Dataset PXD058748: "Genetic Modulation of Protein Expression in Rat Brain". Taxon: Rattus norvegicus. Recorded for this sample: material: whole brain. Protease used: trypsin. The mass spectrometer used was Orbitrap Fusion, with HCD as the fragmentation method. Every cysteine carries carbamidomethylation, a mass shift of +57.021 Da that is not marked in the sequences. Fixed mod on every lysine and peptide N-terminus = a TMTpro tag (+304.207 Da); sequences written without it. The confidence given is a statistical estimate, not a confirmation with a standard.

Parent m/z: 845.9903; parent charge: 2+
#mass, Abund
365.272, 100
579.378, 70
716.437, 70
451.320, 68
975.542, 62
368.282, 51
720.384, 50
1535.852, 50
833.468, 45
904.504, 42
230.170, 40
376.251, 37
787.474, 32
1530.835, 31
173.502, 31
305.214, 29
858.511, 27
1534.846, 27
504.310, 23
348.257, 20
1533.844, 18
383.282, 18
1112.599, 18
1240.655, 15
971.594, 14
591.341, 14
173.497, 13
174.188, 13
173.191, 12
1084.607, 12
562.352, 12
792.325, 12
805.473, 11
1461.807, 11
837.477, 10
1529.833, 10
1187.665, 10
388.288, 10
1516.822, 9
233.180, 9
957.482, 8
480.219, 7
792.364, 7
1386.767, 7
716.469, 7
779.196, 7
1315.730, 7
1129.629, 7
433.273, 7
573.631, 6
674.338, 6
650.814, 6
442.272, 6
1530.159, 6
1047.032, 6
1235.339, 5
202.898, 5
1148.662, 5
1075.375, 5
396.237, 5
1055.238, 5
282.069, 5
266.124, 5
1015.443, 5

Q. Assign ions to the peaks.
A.
* 451.32 = y1 +K
* 579.38 = y2 +Q
* 716.44 = y3 +H
* 787.47 = y4 +A
* 858.51 = y5 +A
* 971.59 = y6 +L
* 1187.67 = y8 +SE
* 1315.73 = y9 +Q
* 376.25 = b1 +A
* 504.31 = b2 +Q
* 591.34 = b3 +S
* 720.38 = b4 +E
* 833.47 = b5 +L
* 904.50 = b6 +A
* 975.54 = b7 +A
* 1112.60 = b8 +H
* 1240.66 = b9 +Q
* 562.35 = y2-NH3
* 348.26 = a1
* 805.47 = a5
* 1084.61 = a8
* 837.48 = prec-NH3++
* 266.12 = int(HQ)
* 305.21 = cleaved tag

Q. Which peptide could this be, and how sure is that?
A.
  AQSELAAHQK, probability 99%

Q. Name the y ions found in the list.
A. y1, y2, y3, y4, y5, y6, y8 and y9.

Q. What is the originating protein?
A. Proteasome subunit alpha type-1 (Psma1, P18420), residues 52 to 61.

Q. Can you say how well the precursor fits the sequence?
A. Expected m/z 845.9902; deviation +0.1 ppm.

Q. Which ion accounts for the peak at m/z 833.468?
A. mz=833.468; ion=b5; description=the first 5 residues (AQSEL), charge 1+